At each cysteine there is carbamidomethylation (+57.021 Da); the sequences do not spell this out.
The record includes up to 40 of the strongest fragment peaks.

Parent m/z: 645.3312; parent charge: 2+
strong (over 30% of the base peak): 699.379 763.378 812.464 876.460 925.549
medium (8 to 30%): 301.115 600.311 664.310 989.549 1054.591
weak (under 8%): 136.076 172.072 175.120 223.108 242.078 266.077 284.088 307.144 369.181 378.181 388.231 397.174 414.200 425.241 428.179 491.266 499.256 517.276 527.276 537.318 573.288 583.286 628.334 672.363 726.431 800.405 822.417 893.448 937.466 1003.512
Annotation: y1 +R (175.120) | y3 +NV (388.231) | y4 +E (517.276) | y5 +M(ox) (664.310) | y6 +V (763.378) | y7 +L (876.460) | y8 +I (989.549) | b2 +NG (172.072) | b3 +E (301.115) | b4 +I (414.200) | y5-CH4SO (600.311) | y6-CH4SO (699.379) | y7-CH4SO (812.464) | y8-CH4SO (925.549) | y9-CH4SO (1054.591) | b3-NH3 (284.088) | b4-NH3 (397.174)
Ranking: {"NGEILVM(ox)ENVR": "99%"}
Modified residues: oxidation on M7
Chemical formula: C53H92N16O19S
Monoisotopic mass: 1288.6445 Da
Error: +2.6 ppm
Intensity explained: 88%
Backbone bonds with an ion: 8 of 10
From protein: Phosphoglycerate kinase (BN1205_009660, B9QI15)
Protein positions: 114-124

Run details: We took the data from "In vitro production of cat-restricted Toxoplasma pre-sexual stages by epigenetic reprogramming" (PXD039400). The study's record names Homo sapiens and Toxoplasma gondii RH. Sample details: strain: RH AP2XII-1 mAID / AP2XI-2 mAID; material: infected human foreskin fibroblast cells; genotype: AP2XII-1 and AP2XI-2 conditional double knockdown (auxin-inducible degron); treatment: indole-3-acetic acid (AP2 depletion); time: 48 h; medium: DMEM with 10% fetal bovine serum. Enzyme: trypsin. Run on Q Exactive HF.